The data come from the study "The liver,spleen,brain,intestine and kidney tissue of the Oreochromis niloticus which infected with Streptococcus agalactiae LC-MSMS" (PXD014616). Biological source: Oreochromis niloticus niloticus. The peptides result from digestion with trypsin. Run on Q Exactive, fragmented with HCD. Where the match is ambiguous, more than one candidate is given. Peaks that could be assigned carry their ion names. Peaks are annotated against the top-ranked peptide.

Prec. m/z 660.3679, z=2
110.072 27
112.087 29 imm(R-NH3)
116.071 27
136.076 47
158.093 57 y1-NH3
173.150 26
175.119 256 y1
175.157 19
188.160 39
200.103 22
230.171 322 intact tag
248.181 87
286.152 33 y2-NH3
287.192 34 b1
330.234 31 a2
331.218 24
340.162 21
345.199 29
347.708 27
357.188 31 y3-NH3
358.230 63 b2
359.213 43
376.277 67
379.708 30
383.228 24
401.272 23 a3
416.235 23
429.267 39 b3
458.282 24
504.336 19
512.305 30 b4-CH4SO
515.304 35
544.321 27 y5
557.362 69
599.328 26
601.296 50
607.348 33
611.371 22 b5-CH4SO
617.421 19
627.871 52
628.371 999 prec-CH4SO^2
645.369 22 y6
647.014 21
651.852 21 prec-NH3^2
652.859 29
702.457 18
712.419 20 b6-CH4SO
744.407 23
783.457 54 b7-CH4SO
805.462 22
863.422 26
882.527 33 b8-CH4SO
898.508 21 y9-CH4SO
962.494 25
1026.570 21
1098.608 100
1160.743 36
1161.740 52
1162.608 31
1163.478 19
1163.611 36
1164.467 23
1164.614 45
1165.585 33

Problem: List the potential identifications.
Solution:
#1 [TMT6plex]-GAAM[Oxidation]VTAVAQR [99%]

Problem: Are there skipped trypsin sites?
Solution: No missed sites.

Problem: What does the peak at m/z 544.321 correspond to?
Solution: It is y5 at m/z 544.321: the last 5 residues (AVAQR), charge 1+.